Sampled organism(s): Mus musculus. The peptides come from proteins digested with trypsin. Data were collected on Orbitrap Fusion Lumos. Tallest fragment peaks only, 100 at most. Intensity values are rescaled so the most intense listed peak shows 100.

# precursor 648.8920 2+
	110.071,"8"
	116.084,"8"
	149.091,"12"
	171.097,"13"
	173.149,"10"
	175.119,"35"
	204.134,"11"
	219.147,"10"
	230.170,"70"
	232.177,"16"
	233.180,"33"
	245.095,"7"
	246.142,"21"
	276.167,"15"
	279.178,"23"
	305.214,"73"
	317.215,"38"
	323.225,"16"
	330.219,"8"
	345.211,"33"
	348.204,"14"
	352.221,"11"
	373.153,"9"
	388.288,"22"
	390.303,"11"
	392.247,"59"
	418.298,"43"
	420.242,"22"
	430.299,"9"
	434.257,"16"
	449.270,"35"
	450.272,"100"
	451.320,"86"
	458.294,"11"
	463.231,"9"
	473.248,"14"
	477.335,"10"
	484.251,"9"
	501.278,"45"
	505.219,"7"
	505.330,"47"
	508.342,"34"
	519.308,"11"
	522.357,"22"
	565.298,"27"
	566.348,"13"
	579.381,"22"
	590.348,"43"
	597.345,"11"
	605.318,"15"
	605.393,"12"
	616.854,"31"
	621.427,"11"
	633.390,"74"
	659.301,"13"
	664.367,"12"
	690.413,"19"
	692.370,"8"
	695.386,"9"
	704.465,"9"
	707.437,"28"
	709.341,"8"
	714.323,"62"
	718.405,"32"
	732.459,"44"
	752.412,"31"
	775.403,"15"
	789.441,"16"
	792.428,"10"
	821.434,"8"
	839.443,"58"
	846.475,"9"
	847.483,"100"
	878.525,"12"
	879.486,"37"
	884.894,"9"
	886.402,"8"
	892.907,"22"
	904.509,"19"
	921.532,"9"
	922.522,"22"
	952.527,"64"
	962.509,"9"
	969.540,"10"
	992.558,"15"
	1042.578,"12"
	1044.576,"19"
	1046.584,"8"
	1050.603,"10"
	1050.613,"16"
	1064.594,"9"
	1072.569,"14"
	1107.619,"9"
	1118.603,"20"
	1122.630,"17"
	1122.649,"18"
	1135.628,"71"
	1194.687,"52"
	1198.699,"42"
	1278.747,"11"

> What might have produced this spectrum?
(tmtpro)-LGDQAGK(tmtpro)
Confidence in the match: 95%

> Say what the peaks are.
cleaved tag (305.214), a1 (390.303), b1 (418.298), y1 (451.320), y2 (508.342), y3 (579.381), b3 (590.348), y4-NH3 (690.413), y4 (707.437), b4 (718.405), b5 (789.441), y6 (879.486)

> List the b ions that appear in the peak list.
b1, b3, b4 and b5.